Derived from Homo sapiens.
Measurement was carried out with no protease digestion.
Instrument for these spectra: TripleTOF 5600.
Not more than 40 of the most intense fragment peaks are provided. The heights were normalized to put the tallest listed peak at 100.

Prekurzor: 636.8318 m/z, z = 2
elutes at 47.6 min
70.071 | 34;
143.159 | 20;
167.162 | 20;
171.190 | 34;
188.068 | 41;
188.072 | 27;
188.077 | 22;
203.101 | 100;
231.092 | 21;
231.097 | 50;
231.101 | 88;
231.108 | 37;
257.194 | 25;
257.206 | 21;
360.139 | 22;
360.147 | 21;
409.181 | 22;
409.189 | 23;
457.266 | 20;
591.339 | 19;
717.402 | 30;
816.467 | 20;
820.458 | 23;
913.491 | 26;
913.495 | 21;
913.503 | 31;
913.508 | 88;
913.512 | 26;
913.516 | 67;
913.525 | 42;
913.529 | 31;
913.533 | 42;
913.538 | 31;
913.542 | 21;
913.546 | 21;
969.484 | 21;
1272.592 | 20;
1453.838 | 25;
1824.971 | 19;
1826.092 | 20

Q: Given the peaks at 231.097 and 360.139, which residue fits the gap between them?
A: The gap is 129.042, which matches glutamate (E), residue mass 129.043.

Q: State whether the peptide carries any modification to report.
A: None.

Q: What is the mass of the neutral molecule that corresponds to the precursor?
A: 1271.649 Da [(m/z − 1.00728) × 2].

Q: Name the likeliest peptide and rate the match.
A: TEEPVGRLSVW 0.99

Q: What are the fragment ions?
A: 203.101 a2, 231.097 b2, 360.139 b3, 457.266 y8++, 717.402 y6, 816.467 y7, 913.525 y8, 969.484 b9